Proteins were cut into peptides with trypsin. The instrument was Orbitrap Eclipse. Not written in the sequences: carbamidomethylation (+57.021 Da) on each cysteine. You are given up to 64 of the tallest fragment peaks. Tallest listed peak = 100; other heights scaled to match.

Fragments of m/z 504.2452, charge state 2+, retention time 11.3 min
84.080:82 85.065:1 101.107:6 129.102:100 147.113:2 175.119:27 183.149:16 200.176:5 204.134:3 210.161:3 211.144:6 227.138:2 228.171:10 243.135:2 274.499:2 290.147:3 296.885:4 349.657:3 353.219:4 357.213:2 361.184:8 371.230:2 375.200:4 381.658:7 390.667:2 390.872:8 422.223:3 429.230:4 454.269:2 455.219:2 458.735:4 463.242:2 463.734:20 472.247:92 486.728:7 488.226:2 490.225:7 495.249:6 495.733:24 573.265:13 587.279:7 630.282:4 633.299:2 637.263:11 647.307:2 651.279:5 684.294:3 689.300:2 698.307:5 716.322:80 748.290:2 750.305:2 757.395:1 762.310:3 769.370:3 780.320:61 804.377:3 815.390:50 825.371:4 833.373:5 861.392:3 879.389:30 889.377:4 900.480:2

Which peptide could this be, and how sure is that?
KVEM(+15.99)DDVR
Estimated probability: 0.95
Lower-ranked matches: none close

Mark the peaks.
84.080 Imm-K-NH3
101.107 a1
175.119 y1
200.176 a2
210.161 b2-H2O
211.144 b2-NH3
228.171 b2
357.213 b3
381.658 y6-H2O^2
390.667 y6^2
472.247 precursor-CH4SO^2
495.733 precursor-NH3^2
587.279 y5-CH4SO
651.279 y5
716.322 y6-CH4SO
762.310 y6-H2O
769.370 b7-CH4SO
780.320 y6
815.390 y7-CH4SO
833.373 b7
879.389 y7

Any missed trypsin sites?
1 missed, following K1.